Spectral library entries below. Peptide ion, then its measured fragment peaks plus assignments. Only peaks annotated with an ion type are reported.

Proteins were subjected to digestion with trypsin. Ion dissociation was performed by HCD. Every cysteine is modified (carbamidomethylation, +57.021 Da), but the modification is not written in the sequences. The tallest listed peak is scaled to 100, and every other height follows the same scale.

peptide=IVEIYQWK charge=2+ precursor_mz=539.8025
129.102 17 y1-H2O+
130.087 7 y1-NH3+
136.076 46 imm Y
147.113 17 y1+
159.092 3 imm W
185.165 100 a2+
201.124 16 internal VE-CO
213.160 31 b2+
215.139 6 internal EI-CO
229.119 9 internal VE
243.135 6 internal EI
292.130 15 internal YQ
333.193 25 y2+
342.203 8 b3+
405.214 8 internal IYQ
443.240 7 y3-H2O+
461.252 7 y3+
534.261 6 internal EIYQ
624.316 18 y4+
737.399 13 y5+
848.428 6 y6-H2O+
849.420 5 y6-NH3+
866.442 50 y6+
965.509 15 y7+
Est. probability: 99%

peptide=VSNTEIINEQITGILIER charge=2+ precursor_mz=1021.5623
175.119 20 y1+
301.151 11 b3+
304.160 16 y2+
384.184 13 b4-H2O+
432.174 24 internal SNTE
513.229 17 b5-H2O+
530.331 16 y4+
531.244 25 b5+
626.311 15 b6-H2O+
627.305 13 b6-NH3+
644.320 19 b6+
801.483 36 y7+
914.564 20 y8+
1042.630 24 y9+
1171.678 27 y10+
1285.712 100 y11+
1398.801 93 y12+
1511.894 39 y13+
Est. probability: 99%